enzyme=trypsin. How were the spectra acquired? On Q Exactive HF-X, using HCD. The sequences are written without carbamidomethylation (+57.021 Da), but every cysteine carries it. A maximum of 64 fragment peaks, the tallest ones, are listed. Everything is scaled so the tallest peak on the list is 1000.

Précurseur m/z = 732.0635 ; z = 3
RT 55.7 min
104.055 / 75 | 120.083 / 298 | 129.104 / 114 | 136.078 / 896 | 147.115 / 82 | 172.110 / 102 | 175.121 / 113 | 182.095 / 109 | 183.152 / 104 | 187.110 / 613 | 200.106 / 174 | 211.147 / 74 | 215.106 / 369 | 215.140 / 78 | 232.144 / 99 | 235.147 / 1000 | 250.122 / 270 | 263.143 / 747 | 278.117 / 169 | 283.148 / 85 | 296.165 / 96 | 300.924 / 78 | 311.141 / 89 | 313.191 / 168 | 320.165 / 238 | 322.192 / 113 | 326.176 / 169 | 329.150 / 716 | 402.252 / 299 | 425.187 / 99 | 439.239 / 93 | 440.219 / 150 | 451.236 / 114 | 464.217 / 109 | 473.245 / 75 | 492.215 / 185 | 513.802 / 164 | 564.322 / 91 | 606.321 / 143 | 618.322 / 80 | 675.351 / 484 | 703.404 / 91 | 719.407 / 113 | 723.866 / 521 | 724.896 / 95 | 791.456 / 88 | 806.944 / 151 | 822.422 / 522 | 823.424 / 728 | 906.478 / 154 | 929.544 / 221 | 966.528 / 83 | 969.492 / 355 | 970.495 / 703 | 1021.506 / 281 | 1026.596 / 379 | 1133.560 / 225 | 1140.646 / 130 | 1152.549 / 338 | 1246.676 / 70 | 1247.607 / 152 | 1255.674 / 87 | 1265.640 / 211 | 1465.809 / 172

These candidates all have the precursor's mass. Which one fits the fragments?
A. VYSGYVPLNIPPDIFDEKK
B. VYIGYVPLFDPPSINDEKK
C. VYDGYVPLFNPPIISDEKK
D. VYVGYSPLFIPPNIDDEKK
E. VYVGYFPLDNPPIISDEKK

E, peptide VYVGYFPLDNPPIISDEKK.

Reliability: 0.99
Fragment ions: 235.147 a2 | 136.078 Y immonium | 263.143 b2 | 1026.596 y9 | 120.083 F immonium | 320.165 internal YVG | 929.544 y8 | 1265.640 b11 | 1465.809 y13 | 326.176 internal PLD | 513.802 y9++ | 806.944 y14++ | 440.219 internal PLDN | 606.321 y5 | 1140.646 y10 | 129.104 y1-H2O | 719.407 y6 | 724.896 y13-NH3++ | 1255.674 y11 | 966.528 y17++ | 147.115 y1 | 473.245 internal FPLD
Apparently also in the isolation window: QAIMDDNLLEFR (2+, m/z 732.87): 175.121 y1 | 200.106 b2 | 313.191 b3 | 322.192 y2 | 451.236 y3 | 564.322 y4 | 791.456 y6 | 906.478 y7 | 1021.506 y8 | 1152.549 y9